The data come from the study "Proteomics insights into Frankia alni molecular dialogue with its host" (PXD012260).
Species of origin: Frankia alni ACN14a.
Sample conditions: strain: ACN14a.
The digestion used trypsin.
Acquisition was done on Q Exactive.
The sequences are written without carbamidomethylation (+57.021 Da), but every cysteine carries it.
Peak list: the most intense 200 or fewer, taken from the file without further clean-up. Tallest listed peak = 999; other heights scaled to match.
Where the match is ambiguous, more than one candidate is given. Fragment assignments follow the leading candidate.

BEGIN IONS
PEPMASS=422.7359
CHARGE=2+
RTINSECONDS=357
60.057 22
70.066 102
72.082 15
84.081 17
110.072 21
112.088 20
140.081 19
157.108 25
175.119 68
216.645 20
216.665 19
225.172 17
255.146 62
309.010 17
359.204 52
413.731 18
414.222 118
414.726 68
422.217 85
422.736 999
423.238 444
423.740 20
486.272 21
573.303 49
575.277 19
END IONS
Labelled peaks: 175.119 [y(1)] | 359.204 [y(3)] | 575.277 [y(5)] | 486.272 [b(4)] | 573.303 [b(5)] | 157.108 [y(1)-H2O] | 255.146 [y(2)-NH3] | 413.731 [parent-H2O++] | 414.222 [parent-NH3++] | 422.736 [parent++] | 70.066 [imm(P)] | 112.088 [imm(R-NH3)] | 414.726 [parent-NH3++ M+1] | 423.238 [parent++ M+1] | 423.740 [parent++ M+2]
Proposed peptides:
- RLSESPR, probability 0.99
Modified residues: none | Chemical formula: C34H61N13O12 | Explained intensity: 89% | Bond coverage: 4 of 6 | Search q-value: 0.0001 | From protein: Proteasome-associated ATPase (arc, Q0RLU1) | Location: 51-57 | Protein's organism: Frankia alni | Precursor neutral mass: 843.457 Da